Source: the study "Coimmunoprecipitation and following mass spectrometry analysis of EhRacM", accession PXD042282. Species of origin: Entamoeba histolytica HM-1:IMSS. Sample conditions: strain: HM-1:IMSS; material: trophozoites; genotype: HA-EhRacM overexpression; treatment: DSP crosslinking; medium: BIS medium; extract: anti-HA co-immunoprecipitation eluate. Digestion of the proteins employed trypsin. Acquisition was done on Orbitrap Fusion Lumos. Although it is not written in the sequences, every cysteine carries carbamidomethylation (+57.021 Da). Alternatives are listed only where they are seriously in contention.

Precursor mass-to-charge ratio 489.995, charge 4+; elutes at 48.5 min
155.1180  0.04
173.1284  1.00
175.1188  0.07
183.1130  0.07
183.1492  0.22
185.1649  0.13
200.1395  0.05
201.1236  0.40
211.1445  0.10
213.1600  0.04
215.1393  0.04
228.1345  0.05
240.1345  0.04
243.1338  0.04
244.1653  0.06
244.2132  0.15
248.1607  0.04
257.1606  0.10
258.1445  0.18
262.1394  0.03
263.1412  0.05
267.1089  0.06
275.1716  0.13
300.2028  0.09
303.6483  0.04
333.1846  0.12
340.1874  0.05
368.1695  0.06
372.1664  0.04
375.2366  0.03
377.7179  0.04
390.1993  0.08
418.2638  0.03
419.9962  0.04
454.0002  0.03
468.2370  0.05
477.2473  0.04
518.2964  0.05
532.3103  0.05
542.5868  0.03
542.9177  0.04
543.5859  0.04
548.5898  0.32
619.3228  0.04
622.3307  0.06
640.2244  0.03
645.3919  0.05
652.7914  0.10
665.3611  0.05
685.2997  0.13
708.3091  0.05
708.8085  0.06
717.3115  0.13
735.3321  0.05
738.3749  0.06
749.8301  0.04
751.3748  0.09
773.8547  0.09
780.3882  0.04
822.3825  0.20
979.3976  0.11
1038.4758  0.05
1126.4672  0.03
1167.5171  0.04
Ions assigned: a2 173.1284, b2 201.1236, y13+++ 548.5898, internal-IP-CO 183.1492, y13++ 822.3825, y2-NH3 258.1445, internal-VI-CO 185.1649, y2 275.1716, y11++ 717.3115, y5++ 333.1846, y10++ 652.7914, internal-IP 211.1445, y2-H2O 257.1606, y12++ 773.8547, y3 390.1993, b2-H2O 183.1130, y11-H2O++ isotope 708.8085, internal-EH 267.1089, y5 665.3611, y4 518.2964, y11-H2O++ 708.3091, internal-PIE 340.1874, internal-PIEHEE 735.3321, y8 1038.4758, internal-IE-CO 215.1393, internal-IE 243.1338, y9 1167.5171, y6 780.3882, internal-PIEH 477.2473, internal-VI 213.1600
Candidate: TVIPIEHEEEDFKDQK
P(correct): 0.99
PTMs: none; Theoretical neutral mass: 1955.9476 Da; Matched intensity: 69%; Backbone bonds with an ion: 12 of 15; Protein match: proteasome endopeptidase complex (EHI_148040, C4LSX4); Organism: Entamoeba histolytica
Likely co-fragmented peptide: YHAYESALNAVTK, charge 3, m/z 489.58; its peaks: y2 248.1607, b3 372.1664, y4 418.2638, y5 532.3103, y6 645.3919